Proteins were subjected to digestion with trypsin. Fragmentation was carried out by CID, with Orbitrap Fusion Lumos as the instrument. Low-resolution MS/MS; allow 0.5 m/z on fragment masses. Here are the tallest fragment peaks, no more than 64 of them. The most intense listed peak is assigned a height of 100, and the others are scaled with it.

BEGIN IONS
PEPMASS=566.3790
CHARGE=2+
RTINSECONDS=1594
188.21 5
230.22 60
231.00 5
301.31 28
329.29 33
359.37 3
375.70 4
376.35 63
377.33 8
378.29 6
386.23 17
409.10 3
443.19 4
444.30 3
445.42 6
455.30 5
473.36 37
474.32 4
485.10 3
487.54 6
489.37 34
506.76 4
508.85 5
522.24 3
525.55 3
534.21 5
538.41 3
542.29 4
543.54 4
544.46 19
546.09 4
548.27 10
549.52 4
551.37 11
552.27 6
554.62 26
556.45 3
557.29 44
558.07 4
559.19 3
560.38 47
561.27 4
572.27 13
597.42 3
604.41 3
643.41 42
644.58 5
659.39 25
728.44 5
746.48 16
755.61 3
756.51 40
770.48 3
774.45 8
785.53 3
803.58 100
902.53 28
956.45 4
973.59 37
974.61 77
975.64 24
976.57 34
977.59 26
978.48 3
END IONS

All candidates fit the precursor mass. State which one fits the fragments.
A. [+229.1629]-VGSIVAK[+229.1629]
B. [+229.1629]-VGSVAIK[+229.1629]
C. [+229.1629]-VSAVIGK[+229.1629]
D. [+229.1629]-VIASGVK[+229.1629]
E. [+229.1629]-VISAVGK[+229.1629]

Chosen: B ([+229.1629]-VGSVAIK[+229.1629]).

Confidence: 0.99
Fragment ions: 301.31 -> a1, 329.29 -> b1, 376.35 -> y1, 377.33 -> y1+i, 386.23 -> b2, 445.42 -> a3, 455.30 -> b3-18, 473.36 -> b3, 474.32 -> b3+i, 489.37 -> y2, 544.46 -> a4, 557.29 -> precursor-18(2+), 560.38 -> y3, 561.27 -> y3+i, 572.27 -> b4, 643.41 -> b5, 644.58 -> b5+i, 659.39 -> y4, 746.48 -> y5, 756.51 -> b6, 785.53 -> y6-18, 803.58 -> y6